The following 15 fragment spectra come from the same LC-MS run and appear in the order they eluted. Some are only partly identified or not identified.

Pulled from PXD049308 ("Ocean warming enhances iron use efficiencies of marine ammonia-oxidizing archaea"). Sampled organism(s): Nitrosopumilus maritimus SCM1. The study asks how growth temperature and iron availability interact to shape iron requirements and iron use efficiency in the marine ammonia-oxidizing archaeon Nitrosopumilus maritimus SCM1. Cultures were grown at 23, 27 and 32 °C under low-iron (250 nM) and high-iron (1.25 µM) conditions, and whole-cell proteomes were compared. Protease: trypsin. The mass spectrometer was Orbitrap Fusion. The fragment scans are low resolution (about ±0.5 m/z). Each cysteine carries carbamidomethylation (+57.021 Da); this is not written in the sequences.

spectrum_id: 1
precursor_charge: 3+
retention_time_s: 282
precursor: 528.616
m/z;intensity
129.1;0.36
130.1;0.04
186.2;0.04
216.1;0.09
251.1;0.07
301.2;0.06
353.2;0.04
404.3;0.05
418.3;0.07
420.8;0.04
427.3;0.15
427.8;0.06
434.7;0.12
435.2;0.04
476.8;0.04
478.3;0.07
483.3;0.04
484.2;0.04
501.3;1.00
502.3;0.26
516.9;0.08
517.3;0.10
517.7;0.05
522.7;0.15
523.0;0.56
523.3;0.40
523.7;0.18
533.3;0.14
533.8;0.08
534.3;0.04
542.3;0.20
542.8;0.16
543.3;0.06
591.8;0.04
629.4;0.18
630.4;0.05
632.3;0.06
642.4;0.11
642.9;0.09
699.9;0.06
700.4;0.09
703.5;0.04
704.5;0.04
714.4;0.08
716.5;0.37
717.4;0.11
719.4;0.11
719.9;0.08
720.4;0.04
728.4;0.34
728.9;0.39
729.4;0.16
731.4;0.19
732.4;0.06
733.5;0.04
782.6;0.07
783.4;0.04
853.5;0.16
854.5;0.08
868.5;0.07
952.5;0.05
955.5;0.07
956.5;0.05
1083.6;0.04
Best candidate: KGDTVMVHSKPATGR
Estimated probability: 99%
Modifications: none | Chemical formula: C66H114N22O21S | Monoisotopic mass: 1582.8250 Da
Ions assigned: b2 186.2, b3 301.2, y4 404.3, y8++ 427.3, b8++ 434.7, y9++ 476.8, b9++ 478.3, y5 or b5 501.3, precursor-H2O+++ 523.0, b10-H2O++ or y10-H2O++ 533.3, y10++ or b10++ 542.3, y11++ 591.8, y6 629.4, y6 isotope 630.4, b6 632.3, y12++ 642.4, y13++ 699.9, b7-NH3 714.4, y7 716.5, y7 isotope 717.4, y14-H2O++ 719.4, y14++ 728.4, b7 731.4, b7 isotope 732.4, y8 853.5, y8 isotope 854.5, b8 868.5, y9 952.5, b9 955.5, b9 isotope 956.5

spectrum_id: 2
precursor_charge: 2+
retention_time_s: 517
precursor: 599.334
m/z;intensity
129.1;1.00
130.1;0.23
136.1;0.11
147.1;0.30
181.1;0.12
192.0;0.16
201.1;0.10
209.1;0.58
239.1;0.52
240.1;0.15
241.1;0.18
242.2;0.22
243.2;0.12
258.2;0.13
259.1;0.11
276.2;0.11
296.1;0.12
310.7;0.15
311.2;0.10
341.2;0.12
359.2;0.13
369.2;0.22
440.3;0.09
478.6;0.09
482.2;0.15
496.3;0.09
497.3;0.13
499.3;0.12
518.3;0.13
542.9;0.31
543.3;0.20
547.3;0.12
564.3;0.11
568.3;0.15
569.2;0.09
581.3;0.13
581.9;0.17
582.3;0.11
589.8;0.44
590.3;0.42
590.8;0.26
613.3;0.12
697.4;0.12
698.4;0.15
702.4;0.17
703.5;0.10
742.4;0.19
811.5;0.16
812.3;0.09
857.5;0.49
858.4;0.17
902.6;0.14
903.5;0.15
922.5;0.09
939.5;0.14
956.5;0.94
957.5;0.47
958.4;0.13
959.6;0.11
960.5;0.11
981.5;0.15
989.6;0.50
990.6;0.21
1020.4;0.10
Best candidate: AHSSIAITGNVK
Estimated probability: 99%
Modifications: none | Chemical formula: C51H88N16O17 | Monoisotopic mass: 1196.6513 Da
Ions assigned: y1-H2O 129.1, y1 147.1, a2 181.1, b2 209.1, b3 296.1, b5 496.3, y5 518.3, precursor-H2O++ 590.3, y7 702.4, y7 isotope 703.5, y9 902.6, y10 989.6, y10 isotope 990.6

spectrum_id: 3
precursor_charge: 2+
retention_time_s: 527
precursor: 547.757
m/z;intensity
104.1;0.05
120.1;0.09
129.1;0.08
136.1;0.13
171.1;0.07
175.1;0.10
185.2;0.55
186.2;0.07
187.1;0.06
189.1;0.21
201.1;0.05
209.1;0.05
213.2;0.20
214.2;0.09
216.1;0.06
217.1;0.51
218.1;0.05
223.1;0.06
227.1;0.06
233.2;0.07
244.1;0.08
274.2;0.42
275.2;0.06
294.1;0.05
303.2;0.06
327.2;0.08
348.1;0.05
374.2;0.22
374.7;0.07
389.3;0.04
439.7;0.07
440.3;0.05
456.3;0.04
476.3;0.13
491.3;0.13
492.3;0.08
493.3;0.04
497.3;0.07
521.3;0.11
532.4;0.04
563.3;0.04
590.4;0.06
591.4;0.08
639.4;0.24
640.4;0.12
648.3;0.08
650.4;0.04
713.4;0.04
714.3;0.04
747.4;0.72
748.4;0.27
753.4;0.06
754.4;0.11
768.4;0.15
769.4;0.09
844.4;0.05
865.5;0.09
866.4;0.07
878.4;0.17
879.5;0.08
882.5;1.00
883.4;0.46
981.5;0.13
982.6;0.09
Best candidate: SEMPESISSK
Estimated probability: 90%
Modifications: none | Chemical formula: C44H75N11O19S | Monoisotopic mass: 1093.4961 Da
Ions assigned: immonium M 104.1, y1-H2O 129.1, a2 189.1, y2-H2O 216.1, b2 217.1, y3-H2O 303.2, b3 348.1, y7++ 374.2, y8++ 439.7, y5 521.3, y6 650.4, y7 747.4, y7 isotope 748.4, y8 878.4, y8 isotope 879.5

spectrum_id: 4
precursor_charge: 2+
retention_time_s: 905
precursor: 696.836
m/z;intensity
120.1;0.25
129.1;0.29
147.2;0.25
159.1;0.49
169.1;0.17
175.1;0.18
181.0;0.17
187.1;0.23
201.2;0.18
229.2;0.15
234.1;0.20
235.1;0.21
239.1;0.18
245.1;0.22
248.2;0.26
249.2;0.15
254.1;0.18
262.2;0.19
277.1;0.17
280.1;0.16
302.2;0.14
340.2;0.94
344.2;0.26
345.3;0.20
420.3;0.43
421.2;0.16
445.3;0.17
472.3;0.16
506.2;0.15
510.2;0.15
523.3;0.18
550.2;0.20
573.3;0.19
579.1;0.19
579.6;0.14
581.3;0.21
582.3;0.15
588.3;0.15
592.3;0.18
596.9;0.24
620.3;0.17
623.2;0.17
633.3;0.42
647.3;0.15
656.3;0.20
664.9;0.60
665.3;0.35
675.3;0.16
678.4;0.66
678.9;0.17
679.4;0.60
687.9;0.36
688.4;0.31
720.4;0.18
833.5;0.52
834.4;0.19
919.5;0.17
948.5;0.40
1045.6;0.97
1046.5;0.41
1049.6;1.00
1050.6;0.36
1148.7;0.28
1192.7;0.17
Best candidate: M(+15.99)PVTDSIQCVAR
Estimated probability: 99%
Modifications: oxidation on M1 | Chemical formula: C56H97N17O20S2 | Monoisotopic mass: 1391.6537 Da
Ions assigned: a1 120.1, y1 175.1, y2-NH3 229.2, b2 245.1, b3 344.2, y3 345.3, b4 445.3, y5 633.3, b6 647.3, precursor-H2O++ 687.9, y7 833.5, y7 isotope 834.4, y8 948.5, y9 1049.6, y9 isotope 1050.6, y10 1148.7

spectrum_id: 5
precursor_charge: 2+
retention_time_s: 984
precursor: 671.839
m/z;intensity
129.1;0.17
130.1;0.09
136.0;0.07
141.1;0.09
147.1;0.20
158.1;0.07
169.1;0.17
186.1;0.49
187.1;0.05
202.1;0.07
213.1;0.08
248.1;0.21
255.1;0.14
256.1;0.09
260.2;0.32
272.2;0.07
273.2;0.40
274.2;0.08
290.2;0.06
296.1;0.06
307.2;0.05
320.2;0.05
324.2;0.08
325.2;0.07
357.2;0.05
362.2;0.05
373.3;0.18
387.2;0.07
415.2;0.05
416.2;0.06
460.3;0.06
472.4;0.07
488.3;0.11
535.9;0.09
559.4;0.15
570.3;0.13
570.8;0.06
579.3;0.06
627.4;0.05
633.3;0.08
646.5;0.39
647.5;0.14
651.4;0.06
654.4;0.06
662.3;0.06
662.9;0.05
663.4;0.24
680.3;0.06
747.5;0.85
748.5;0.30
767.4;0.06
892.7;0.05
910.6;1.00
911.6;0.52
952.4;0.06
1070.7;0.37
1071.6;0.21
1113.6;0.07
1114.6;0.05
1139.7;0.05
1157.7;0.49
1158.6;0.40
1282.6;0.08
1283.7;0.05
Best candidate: ANSCYTSSVIIK
Estimated probability: 99%
Modifications: only the fixed ones | Chemical formula: C57H95N15O20S | Monoisotopic mass: 1341.6599 Da
Ions assigned: y1-H2O 129.1, immonium Y 136.0, y1 147.1, a2 158.1, b2-NH3 169.1, b2 186.1, b3-H2O 255.1, y2 260.2, b3 273.2, y3 373.3, b4-H2O 415.2, b4-NH3 416.2, y4 472.4, y9++ 535.9, y5 559.4, y10-H2O++ 570.3, y11-H2O++ 627.4, y6 646.5, y6 isotope 647.5, precursor-H2O++ 662.9, b6-NH3 680.3, y7 747.5, y7 isotope 748.5, b7-NH3 767.4, y8 910.6, y8 isotope 911.6, b9-H2O 952.4, y9 1070.7, y9 isotope 1071.6, y10-H2O 1139.7, y10 1157.7, y10 isotope 1158.6

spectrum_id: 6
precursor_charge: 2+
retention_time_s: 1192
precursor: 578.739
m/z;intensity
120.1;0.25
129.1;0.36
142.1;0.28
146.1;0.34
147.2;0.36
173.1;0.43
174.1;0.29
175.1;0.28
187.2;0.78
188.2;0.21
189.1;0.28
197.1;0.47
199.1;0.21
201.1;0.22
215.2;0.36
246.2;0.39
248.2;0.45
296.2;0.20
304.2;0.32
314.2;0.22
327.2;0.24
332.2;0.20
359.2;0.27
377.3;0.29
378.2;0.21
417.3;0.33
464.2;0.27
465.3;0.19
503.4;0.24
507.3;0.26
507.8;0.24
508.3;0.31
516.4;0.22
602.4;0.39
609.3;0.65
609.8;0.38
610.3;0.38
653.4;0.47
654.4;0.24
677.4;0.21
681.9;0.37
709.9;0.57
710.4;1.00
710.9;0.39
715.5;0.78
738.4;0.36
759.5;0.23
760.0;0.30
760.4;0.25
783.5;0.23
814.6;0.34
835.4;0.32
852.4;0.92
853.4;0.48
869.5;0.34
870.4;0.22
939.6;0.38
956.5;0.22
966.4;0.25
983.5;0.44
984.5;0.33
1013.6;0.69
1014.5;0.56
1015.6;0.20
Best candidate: (+42.01)-MMNETMETK
Estimated probability: 99%
Modifications: acetylation on the N-terminus | Chemical formula: C45H77N11O18S3 | Monoisotopic mass: 1155.4610 Da
Ions assigned: y1-H2O 129.1, a1 146.1, y1 147.2, b1 174.1, y2 248.2, y3-H2O 359.2, y3 377.3, y4 508.3, y5 609.3, y6 738.4, y7 852.4, y7 isotope 853.4, y8-NH3 966.4, y8 983.5, y8 isotope 984.5

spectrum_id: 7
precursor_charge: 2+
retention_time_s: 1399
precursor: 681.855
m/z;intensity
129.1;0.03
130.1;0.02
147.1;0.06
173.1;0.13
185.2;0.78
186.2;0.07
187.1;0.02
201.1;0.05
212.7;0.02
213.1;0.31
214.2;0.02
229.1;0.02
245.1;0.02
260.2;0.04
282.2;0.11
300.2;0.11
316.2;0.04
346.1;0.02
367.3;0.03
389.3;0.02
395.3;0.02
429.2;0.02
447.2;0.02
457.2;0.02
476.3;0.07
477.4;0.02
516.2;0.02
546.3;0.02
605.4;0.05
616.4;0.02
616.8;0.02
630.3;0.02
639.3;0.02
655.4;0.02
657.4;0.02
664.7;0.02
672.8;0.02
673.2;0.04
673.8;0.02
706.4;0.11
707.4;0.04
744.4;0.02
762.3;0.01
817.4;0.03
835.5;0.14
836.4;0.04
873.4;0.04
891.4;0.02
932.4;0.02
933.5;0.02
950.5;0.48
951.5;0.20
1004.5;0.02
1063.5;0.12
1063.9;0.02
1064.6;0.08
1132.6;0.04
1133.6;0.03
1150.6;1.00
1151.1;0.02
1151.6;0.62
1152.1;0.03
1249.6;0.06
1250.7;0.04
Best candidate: LVSLDETESEIK
Estimated probability: 99%
Modifications: none | Chemical formula: C58H99N13O24 | Monoisotopic mass: 1361.6926 Da
Ions assigned: y1-H2O 129.1, y1 147.1, a2 185.2, b2 213.1, y2 260.2, b3-H2O 282.2, b3 300.2, y3 389.3, b4-H2O 395.3, y4 476.3, y4 isotope 477.4, y5 605.4, b6-H2O 639.3, b6 657.4, precursor-H2O++ 672.8, y6 706.4, y6 isotope 707.4, y7-H2O 817.4, y7 835.5, y7 isotope 836.4, y8-H2O 932.4, y8 950.5, y8 isotope 951.5, y9 1063.5, y10-H2O 1132.6, y10 1150.6, y11 1249.6, y11 isotope 1250.7

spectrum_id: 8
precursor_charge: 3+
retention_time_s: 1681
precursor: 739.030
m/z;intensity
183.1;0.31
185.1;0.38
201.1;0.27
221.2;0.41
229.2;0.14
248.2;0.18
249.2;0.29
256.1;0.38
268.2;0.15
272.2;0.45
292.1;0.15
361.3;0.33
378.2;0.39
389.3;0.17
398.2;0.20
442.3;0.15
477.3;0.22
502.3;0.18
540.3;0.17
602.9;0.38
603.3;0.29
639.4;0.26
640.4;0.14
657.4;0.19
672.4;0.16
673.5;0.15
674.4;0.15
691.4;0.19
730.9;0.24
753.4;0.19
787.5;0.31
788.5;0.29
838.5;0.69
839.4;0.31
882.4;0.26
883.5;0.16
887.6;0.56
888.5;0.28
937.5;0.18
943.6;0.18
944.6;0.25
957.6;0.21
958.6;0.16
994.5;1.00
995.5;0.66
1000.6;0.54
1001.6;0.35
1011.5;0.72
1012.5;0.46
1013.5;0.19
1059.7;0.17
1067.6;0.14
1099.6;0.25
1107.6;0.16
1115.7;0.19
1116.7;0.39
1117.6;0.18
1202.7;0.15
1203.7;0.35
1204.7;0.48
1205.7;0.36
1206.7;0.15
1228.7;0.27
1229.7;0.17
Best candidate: ISAHMVNEEPIGVFQETGEK
Estimated probability: 99%
Modifications: none | Chemical formula: C96H151N25O33S | Monoisotopic mass: 2214.0627 Da
Ions assigned: b2-H2O 183.1, b2 201.1, b3 272.2, b5 540.3, y11++ 602.9, b6 639.4, b6 isotope 640.4, y18+++ 672.4, y6 691.4, b7 753.4, y7 838.5, y7 isotope 839.4, b8 882.4, b8 isotope 883.5, y8 937.5, y9 994.5, y9 isotope 995.5, b9 1011.5, b9 isotope 1012.5, y10 1107.6, y11 1204.7, y11 isotope 1205.7

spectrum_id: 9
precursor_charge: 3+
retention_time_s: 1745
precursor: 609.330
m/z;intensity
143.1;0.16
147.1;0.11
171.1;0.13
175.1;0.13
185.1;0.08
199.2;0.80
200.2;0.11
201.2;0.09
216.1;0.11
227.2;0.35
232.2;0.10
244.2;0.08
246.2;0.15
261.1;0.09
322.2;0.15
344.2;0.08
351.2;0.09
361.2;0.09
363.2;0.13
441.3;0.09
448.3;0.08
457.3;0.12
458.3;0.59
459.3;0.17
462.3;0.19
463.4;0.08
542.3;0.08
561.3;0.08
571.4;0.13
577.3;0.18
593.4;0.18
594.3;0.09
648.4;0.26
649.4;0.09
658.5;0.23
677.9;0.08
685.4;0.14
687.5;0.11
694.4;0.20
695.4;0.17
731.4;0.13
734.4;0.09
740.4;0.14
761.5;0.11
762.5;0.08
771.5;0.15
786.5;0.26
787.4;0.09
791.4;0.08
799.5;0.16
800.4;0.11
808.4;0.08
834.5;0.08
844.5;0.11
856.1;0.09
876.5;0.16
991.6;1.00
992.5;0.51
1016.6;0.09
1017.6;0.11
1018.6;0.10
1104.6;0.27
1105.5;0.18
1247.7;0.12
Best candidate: GIVTQSLNGGITNLPEGR
Estimated probability: 90%
Modifications: none | Chemical formula: C77H132N24O27 | Monoisotopic mass: 1824.9694 Da
Ions assigned: a2 143.1, b2 171.1, y1 175.1, y2 232.2, y3-NH3 344.2, y3 361.2, y4 458.3, y4 isotope 459.3, y5 571.4, y6 685.4, y7 786.5, y7 isotope 787.4

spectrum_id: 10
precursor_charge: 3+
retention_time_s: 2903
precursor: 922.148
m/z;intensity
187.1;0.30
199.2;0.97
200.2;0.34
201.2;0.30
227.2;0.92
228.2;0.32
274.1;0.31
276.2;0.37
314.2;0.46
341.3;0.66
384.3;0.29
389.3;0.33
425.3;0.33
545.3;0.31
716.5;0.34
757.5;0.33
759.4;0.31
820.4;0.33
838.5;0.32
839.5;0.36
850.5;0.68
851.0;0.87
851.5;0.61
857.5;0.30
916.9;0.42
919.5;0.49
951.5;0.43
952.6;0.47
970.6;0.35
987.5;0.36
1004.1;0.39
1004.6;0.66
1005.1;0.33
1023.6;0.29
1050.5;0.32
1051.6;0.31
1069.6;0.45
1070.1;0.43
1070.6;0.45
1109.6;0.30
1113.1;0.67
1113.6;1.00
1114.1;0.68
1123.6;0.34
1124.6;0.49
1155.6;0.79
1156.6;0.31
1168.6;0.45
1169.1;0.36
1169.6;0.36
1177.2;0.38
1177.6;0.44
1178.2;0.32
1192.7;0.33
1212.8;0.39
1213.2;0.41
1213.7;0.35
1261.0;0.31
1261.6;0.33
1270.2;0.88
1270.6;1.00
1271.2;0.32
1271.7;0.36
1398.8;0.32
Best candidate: LLNAQSMGLLNVINKPYEFDDIEK
Estimated probability: 90%
Modifications: none | Chemical formula: C124H198N30O39S | Monoisotopic mass: 2763.4153 Da
Ions assigned: a2 199.2, b2 227.2, y2 276.2, b3 341.3, y3 389.3, y17++ 1004.1, b10-H2O 1023.6, y18++ 1069.6, y19++ 1113.1, y9 or b11 1155.6, y20++ 1177.2, y21++ 1212.8

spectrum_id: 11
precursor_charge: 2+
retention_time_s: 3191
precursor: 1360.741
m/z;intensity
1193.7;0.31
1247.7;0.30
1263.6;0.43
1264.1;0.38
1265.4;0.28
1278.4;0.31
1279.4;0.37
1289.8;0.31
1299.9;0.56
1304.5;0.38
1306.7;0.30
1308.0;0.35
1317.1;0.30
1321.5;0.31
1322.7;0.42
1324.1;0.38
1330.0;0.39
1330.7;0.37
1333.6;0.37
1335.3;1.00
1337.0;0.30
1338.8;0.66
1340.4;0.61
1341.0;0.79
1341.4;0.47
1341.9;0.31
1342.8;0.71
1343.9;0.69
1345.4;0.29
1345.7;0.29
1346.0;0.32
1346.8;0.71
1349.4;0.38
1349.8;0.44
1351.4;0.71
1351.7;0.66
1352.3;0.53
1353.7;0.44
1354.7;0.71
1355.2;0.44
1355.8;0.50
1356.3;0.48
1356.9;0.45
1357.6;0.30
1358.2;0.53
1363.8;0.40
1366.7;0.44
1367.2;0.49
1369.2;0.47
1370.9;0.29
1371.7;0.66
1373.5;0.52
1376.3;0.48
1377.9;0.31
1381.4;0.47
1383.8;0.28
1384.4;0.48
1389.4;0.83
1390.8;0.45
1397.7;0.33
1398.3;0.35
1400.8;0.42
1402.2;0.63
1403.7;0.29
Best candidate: TQAWDGKLPLVVGEGGTPFIQIPVTP
Estimated probability: 60%
Ions assigned: precursor-H2O++ 1351.7

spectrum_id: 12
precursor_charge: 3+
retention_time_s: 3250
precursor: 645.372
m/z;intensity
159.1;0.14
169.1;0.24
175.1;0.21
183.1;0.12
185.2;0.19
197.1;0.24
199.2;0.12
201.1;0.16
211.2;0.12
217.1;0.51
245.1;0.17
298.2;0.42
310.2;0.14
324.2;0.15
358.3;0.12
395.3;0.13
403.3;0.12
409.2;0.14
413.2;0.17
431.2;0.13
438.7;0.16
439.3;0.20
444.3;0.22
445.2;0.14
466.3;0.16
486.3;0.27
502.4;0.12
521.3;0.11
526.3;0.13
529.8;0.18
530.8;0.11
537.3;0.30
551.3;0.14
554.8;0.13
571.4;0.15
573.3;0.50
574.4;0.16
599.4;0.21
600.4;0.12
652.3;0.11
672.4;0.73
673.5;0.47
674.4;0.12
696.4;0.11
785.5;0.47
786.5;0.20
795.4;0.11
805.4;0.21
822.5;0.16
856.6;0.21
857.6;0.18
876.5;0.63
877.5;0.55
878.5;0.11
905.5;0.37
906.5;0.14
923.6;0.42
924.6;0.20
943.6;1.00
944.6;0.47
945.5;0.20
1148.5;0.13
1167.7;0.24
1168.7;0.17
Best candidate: LPLVVGEGGTPFIQIPVTP
Estimated probability: 90%
Modifications: none | Chemical formula: C92H148N20O25 | Monoisotopic mass: 1933.0925 Da
Ions assigned: a2 183.1, y2-H2O 199.2, b2 211.2, y2 217.1, y3-H2O 298.2, b3 324.2, y4-H2O or a4 395.3, y4 413.2, y5 526.3, b9 822.5, b10-H2O 905.5, b10-H2O isotope 906.5, b10 923.6, b10 isotope 924.6, b12 1167.7, b12 isotope 1168.7

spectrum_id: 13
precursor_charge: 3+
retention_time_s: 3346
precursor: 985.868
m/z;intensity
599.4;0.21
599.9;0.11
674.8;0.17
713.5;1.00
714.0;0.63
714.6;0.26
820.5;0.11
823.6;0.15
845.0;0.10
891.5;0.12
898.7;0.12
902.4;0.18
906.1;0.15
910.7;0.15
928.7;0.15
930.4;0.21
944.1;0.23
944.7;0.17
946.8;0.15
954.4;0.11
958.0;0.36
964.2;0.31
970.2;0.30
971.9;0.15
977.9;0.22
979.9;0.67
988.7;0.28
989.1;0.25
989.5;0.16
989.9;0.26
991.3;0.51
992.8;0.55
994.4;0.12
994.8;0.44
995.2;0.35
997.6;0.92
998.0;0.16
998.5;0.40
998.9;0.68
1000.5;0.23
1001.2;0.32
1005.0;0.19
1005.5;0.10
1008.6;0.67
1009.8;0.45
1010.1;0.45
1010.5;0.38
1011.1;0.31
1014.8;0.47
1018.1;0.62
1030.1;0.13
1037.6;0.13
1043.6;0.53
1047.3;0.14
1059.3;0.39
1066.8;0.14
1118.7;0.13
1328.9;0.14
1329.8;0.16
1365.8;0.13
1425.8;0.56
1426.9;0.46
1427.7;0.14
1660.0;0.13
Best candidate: MPVIIDANQNTVSFPPIINAAVTTVTTK
Estimated probability: 90%
Modifications: none | Chemical formula: C132H219N33O41S | Monoisotopic mass: 2954.5787 Da
Ions assigned: y14++ 713.5, y8 820.5, y9 891.5, b17-H2O++ 910.7, y18++ 930.4, precursor-H2O+++ 979.9, y10 1005.5, y11 1118.7, y13 1328.9, b13-H2O 1365.8, y14 1425.8, y14 isotope 1426.9, y16 1660.0

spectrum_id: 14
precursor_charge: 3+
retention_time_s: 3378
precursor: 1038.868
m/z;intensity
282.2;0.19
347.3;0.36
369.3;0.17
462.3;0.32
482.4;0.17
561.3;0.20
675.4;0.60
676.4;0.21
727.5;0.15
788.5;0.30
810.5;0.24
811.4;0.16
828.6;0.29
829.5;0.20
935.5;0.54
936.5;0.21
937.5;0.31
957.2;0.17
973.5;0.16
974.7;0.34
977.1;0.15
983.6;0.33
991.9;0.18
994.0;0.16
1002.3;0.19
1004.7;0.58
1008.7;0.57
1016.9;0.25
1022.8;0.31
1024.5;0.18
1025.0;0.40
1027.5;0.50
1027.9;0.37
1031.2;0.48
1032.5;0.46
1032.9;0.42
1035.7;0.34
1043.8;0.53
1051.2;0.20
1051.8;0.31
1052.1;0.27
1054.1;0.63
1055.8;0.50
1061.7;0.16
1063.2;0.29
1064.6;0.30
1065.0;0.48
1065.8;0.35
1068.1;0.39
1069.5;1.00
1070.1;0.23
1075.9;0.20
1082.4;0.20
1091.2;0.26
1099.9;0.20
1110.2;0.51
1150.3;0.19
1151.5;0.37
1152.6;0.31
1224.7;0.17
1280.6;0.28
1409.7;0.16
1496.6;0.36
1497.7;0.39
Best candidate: SLLDQGLTPVISPIAISEESEFLNVDGDR
Estimated probability: 99%
Modifications: none | Chemical formula: C136H220N34O49 | Monoisotopic mass: 3113.5768 Da
Ions assigned: y3 347.3, y4 462.3, y5 561.3, y6 675.4, y6 isotope 676.4, b7 727.5, y7 788.5, b8 828.6, b8 isotope 829.5, y8 935.5, y8 isotope 936.5, b19-H2O++ 973.5, b10 1024.5, precursor-H2O+++ 1032.9, y9 1064.6, y10 1151.5, y10 isotope 1152.6, b12 1224.7, y11 1280.6, y12 1409.7, y13 1496.6, y13 isotope 1497.7

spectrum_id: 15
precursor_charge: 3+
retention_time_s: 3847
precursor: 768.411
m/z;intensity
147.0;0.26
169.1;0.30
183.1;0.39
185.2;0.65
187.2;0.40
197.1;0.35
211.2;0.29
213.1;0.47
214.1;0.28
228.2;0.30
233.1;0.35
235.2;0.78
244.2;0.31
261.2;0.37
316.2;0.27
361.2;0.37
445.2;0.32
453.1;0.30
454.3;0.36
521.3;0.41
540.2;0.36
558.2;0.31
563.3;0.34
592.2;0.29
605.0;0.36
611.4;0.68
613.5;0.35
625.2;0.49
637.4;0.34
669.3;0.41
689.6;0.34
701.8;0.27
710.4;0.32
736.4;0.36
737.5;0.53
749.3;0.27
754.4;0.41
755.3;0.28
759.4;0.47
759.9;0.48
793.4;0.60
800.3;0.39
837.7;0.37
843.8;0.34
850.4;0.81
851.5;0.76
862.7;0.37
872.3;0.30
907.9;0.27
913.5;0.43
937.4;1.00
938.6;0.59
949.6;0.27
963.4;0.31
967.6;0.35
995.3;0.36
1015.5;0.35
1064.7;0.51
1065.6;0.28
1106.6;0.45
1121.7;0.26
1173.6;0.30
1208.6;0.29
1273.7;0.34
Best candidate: EMPISEIPVVSAISGFMNILR
Estimated probability: 90%
Modifications: none | Chemical formula: C103H171N25O30S2 | Monoisotopic mass: 2302.2065 Da
Ions assigned: a2 233.1, b2 261.2, b5 558.2, b11++ 592.2, y11++ 605.0, y6 793.4, b7 800.3, y7 850.4, y17-H2O++ 907.9, y8 937.4, y8 isotope 938.6, y10 1121.7, y11 1208.6